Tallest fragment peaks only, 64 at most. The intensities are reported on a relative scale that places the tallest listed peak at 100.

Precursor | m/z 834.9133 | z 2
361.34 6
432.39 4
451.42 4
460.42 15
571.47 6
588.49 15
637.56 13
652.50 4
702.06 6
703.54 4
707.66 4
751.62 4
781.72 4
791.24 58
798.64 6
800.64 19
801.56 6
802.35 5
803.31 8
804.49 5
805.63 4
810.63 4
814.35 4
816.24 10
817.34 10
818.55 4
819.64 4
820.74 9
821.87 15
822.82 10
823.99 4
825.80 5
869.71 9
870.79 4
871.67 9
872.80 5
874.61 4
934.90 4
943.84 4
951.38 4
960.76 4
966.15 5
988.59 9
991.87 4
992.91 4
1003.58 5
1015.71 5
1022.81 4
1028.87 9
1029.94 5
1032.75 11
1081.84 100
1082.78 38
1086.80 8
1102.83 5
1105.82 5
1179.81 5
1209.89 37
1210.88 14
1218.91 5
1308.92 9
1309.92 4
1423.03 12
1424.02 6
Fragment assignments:
451.42 → y3 +EFR
637.56 → y4 +W
800.64 → y5 +Y
871.67 → y6 +A
1081.84 → y8 +PL
1209.89 → y9 +Q
1308.92 → y10 +V
1423.03 → y11 +N
361.34 → b3 +M(ox)VN
460.42 → b4 +V
588.49 → b5 +Q
798.64 → b7 +PL
869.71 → b8 +A
1032.75 → b9 +Y
1218.91 → b10 +W
571.47 → b5-NH3
781.72 → b7-NH3
1015.71 → b9-NH3
432.39 → a4
801.56 → y5 13C
870.79 → b8 13C
872.80 → y6 13C
1082.78 → y8 13C
1210.88 → y9 13C
1309.92 → y10 13C
1424.02 → y11 13C
Top hit: M(ox)VNVQPLAYWEFR (99%)
Chemical formula: C78H113N19O20S
Theoretical neutral mass: 1667.8130 Da
Bond coverage: 8 of 12
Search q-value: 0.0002
Neutral mass: 1667.812 Da

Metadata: Organism: Selaginella moellendorffii. Sample conditions: run type: fraction series; material: green tissue; extract: native protein extract, size exclusion chromatography; fraction: SEC fraction 23. Proteolysis: trypsin. Tandem mass spectra were obtained on Orbitrap Fusion Lumos. The fragment scans are low resolution (about ±0.5 m/z).